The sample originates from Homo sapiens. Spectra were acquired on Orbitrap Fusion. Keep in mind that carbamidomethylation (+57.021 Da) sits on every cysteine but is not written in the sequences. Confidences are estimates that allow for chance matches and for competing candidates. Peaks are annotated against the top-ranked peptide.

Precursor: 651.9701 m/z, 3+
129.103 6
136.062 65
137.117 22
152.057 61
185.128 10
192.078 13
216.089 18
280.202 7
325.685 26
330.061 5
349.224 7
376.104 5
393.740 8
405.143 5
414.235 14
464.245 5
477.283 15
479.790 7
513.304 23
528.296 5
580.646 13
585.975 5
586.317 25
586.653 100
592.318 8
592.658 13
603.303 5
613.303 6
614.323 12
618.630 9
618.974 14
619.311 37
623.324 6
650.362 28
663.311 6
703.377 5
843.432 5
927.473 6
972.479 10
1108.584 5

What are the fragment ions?
185.13 = y1, 280.20 = b2, 325.69 = y5^2, 349.22 = b3-H3PO4, 393.74 = y6^2, 414.24 = y3, 477.28 = b4-H3PO4, 513.30 = y4, 528.30 = y9-H3PO4^2, 619.31 = precursor-H3PO4^3, 650.36 = y5, 703.38 = b6-H3PO4

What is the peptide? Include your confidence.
{"R(+10.01)LS(+79.97)QPES(+79.97)AEK(+8.01)HVTQR(+10.01)": 0.99}

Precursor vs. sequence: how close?
The computed m/z is 651.9694; the error is therefore +1.0 ppm.

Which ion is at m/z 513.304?
m/z: 513.304 | Ion: y4 | Description: the last 4 residues (VTQR), charge 1+

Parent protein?
Apoptotic chromatin condensation inducer in the nucleus (ACIN1, Q9UKV3), residues 708 to 722.

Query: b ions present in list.
b2.